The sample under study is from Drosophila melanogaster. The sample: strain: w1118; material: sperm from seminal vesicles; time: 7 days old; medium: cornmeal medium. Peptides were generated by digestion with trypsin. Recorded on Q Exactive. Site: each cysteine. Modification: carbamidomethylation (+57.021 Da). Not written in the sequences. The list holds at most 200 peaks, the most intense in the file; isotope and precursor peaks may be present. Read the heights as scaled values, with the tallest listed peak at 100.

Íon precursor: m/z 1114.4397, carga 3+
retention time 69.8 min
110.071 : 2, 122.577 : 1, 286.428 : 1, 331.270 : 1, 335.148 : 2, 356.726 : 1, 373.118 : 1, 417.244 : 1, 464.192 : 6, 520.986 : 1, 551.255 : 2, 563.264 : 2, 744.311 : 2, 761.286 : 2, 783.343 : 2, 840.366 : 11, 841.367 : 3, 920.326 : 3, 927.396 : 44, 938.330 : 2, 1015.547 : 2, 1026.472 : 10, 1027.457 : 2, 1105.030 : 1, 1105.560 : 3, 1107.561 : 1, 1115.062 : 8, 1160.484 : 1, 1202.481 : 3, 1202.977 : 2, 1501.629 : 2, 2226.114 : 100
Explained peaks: 927.396 -> y8 | 840.366 -> y7 | 1026.472 -> y9 | 464.192 -> y3 | 841.367 -> y7 iso1 | 920.326 -> b9-H2O | 1202.481 -> y21^2+ | 563.264 -> y4 | 1202.977 -> y21^2+ iso1 | 1501.629 -> y13 | 783.343 -> y6 | 335.148 -> y2 | 938.330 -> b9 | 373.118 -> int PCD
Putative peptide: DASGSCSLCPCDVSNTESCDLVSGGYVECR
Chance of being right: 90%
Next best: n/a
Mods: only the fixed ones; Molecular formula: C129H205N39O55S5; Theoretical neutral mass: 3340.3047 Da; From protein: Terribly reduced optic lobes, isoform BD (trol, A0ACD4DAU3); Position in protein: 2622-2651; Protein's organism: Drosophila melanogaster; Neutral mass: 3340.297 Da; Order not shown by the fragments: D1-C9, P10-E17, S18-L21, G25-Y26, C29-R30